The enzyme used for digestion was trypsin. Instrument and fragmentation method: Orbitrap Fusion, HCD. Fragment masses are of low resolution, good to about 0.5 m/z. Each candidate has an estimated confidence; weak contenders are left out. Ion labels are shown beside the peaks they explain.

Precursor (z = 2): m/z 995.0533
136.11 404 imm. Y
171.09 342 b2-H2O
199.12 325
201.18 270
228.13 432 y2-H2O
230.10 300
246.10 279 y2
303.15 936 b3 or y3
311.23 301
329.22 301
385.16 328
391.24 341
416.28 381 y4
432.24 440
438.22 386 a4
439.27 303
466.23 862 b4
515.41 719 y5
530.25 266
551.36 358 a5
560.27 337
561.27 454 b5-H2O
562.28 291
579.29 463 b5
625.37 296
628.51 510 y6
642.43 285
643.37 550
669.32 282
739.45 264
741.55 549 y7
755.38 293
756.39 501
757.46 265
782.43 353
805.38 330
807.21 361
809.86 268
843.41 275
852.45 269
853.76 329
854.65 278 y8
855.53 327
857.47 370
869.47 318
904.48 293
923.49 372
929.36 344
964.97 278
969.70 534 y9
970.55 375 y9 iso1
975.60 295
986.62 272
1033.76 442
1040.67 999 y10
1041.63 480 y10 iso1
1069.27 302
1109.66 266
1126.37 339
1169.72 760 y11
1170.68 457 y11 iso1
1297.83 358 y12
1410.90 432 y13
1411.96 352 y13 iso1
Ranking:
* STNYILQEADLLIVLGAR	near certain
Formula: C89H149N23O28
Mass error: -1.1 ppm
Bond coverage: 12 of 17
Residues whose order the peaks leave open: S1-Y4, L15-G16, A17-R18